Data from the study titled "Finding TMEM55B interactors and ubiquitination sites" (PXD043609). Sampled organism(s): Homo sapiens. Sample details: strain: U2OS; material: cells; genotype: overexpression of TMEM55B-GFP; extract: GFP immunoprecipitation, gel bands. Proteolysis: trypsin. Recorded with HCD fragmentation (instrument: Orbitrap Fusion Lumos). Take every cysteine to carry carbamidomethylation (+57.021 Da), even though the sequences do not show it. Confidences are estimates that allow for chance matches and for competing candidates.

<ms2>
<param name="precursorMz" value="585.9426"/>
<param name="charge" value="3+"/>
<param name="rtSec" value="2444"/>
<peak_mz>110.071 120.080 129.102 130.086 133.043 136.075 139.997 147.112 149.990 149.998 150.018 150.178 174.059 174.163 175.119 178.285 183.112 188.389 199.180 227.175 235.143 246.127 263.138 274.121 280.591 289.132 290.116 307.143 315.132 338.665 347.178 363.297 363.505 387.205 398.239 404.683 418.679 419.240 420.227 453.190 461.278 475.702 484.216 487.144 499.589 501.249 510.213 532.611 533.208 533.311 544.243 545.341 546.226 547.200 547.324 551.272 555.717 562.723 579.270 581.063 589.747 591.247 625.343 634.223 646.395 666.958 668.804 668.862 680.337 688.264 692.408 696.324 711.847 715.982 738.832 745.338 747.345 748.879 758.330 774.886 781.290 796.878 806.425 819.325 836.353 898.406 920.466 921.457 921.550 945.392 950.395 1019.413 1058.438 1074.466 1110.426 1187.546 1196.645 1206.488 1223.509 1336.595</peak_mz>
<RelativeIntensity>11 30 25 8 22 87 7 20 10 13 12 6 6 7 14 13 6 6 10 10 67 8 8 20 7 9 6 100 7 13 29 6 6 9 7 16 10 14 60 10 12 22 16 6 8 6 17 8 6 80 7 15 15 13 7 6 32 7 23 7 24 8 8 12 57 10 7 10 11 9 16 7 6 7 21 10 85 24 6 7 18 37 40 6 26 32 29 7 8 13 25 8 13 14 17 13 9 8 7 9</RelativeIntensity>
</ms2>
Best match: YVRCPCNCLLICK
Certainty: 99%
Calculated mass: 1754.8089 Da
Mass error: -1.6 ppm
Explained intensity: 62%
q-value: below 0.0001
Residues whose order the peaks leave open: none
Assignments:
307.143 → y2
136.075 → imm(Y)
747.345 → y11 2+
533.311 → y4
235.143 → a2
420.227 → y3
646.395 → y5
806.425 → y6
796.878 → y12 2+
555.717 → b8 2+
920.466 → y7
836.353 → b6
950.395 → b7
129.102 → y1-H2O
579.270 → b4
133.043 → imm(C(cam))
475.702 → b7 2+
738.832 → y11-NH3 2+
274.121 → int CL
147.112 → y1
1110.426 → b8
419.240 → b3
338.665 → b5 2+
547.200 → b8-NH3 2+
227.175 → int LL
199.180 → int LL-CO
418.679 → b6 2+
387.205 → int CLL
289.132 → y2-H2O
1336.595 → b10
263.138 → b2
130.086 → y1-NH3
246.127 → int CL-CO
1206.488 → b9-NH3
1223.509 → b9
668.804 → b10 2+
551.272 → a4
758.330 → int PCNCLL
501.249 → int NCLL
290.116 → y2-NH3
819.325 → b6-NH3